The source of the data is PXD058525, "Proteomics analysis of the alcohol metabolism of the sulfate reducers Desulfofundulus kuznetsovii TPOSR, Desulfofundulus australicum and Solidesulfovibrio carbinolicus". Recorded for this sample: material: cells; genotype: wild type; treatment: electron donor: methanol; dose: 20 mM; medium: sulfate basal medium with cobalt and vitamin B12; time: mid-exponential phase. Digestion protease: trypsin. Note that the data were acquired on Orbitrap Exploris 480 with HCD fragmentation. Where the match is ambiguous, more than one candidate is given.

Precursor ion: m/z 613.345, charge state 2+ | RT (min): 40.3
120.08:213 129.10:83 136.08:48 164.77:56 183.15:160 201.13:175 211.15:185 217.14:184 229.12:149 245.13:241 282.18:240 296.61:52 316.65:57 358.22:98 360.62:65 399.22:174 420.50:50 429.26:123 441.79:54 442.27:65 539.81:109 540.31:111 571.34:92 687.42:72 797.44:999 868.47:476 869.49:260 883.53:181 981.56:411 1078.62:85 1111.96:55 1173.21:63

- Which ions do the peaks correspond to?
  571.34	y4
797.44	y6
399.22	y6²⁺
868.47	y7
981.56	y8
1078.62	y9
539.81	y9²⁺
245.13	b2
358.22	b3
429.26	b4
217.14	a2
183.15	int. PL-CO
211.15	int. PL
282.18	int. PLA
120.08	F immonium
540.31	y9²⁺+i

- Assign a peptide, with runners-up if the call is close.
  * FPLAPELWPR (0.99)

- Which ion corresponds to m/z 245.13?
  The peak at m/z 245.13 comes from b2, that is, the first 2 residues (FP), charge 1+.

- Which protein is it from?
  NADH dehydrogenase (Quinone) subunit G (nuoG, A0A4V0YR27, Solidesulfovibrio carbinolicus), residues 447 to 456.

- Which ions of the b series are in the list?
  b2, b3 and b4.

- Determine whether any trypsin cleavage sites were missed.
  Zero.